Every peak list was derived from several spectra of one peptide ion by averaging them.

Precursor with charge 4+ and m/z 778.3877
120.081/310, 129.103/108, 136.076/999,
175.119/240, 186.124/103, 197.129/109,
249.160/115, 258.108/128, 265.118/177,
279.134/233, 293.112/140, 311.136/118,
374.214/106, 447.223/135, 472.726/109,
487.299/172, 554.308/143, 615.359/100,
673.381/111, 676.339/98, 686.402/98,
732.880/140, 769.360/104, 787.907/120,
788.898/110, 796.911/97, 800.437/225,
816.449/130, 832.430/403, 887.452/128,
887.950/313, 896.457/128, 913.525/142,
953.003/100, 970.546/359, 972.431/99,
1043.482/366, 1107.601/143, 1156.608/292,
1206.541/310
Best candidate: YEEVSHNLAYIQAQLDEHGINAQIQAR
Confidence: confident, 99%
Other possibilities: none close
Modifications: none
Molecular formula: C135H208N40O45
Share of listed intensity explained: 71%
Bonds covered: 18 of 26
Protein: Ribosomal RNA large subunit methyltransferase M (rlmM, P0ADR6)
Protein positions: 313-339
Order taken from the database: Y1-E2, E3-L8, D16-E17, Q25-A26
Fragment matches: 136.076 immonium Y, 175.119 y1, 265.118 a2, 293.112 b2, 374.214 y3, 487.299 y4, 554.308 y10(2+), 615.359 y5, 676.339 y12(2+), 686.402 y6, 732.880 y13(2+), 787.907 y14-18(2+), 796.911 y14(2+), 800.437 y7, 832.430 y15(2+), 887.452 y16-18(2+), 887.950 y16-17(2+), 896.457 y16(2+), 913.525 y8, 953.003 y17(2+), 970.546 y9, 972.431 b8, 1043.482 b9, 1107.601 y10, 1206.541 b10

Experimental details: Material from Escherichia coli was analysed. Ion dissociation was performed by HCD.